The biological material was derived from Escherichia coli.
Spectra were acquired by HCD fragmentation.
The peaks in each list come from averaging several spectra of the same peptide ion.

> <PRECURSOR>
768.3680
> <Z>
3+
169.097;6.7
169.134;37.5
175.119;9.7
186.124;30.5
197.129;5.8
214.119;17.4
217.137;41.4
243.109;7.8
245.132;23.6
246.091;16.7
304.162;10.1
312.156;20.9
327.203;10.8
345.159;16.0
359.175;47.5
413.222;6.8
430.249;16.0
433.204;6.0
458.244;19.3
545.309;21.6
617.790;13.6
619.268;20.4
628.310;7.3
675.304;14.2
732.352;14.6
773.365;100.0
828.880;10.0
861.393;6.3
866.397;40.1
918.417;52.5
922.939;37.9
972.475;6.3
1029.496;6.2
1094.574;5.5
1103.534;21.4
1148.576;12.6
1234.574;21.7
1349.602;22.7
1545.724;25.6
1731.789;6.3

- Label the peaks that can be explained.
  y1 = 175.119, a2 = 217.137, b2 = 245.132, y2 = 304.162, int(PVD) = 312.156, int(NVL) = 327.203, int(MNV) = 345.159, b3 = 359.175, a4 = 430.249, y3 = 433.204, b4 = 458.244, y5 = 619.268, y6 = 732.352, y7 = 861.393, y8 = 918.417

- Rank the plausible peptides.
  * IMNVLGEPVDMK(+58.01)GEIGEEER: 99%

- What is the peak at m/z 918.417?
  For m/z 918.417, the assignment is y8: the last 8 residues (GEIGEEER), charge 1+.

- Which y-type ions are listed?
  y1, y2, y3, y5, y6, y7 and y8.

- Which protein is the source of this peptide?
  ATP synthase subunit beta (atpD, P0ABB4), residues 88 to 107.

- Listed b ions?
  b2, b3 and b4.